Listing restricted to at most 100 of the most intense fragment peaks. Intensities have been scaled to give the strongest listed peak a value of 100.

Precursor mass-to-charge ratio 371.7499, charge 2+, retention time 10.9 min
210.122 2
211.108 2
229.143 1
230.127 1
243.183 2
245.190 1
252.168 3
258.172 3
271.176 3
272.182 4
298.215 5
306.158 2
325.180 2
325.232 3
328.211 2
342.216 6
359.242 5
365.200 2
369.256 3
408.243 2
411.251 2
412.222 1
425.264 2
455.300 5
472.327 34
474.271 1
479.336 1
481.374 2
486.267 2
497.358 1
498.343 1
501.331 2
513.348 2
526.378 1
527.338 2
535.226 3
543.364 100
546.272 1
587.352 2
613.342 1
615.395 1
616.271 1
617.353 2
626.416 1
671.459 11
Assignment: AKALLAR
Confidence in the match: 98%
Runners-up: none found
Mods: none | Formula: C33H63N11O8 | Precursor mass error: -1.2 ppm | Bonds covered: 4 of 6 | Organism: Brucella abortus | Neutral mass: 741.485 Da | Order taken from the database: L5-R7
Fragment ions: y3 = 359.242, y4 = 472.327, y5 = 543.364, y5++ = 272.182, y6 = 671.459, b3 = 271.176, y3-NH3 = 342.216, y4-NH3 = 455.300, b5-H2O = 479.336, a3 = 243.183, internal ALL = 298.215

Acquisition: Biological source: Brucella abortus. Conditions of this sample: material: cell lysate; extract: Strep-tag affinity pull-down of MpcA (MagStrep XT beads). The peptides come from proteins digested with trypsin. What were the spectra measured on? timsTOF Pro.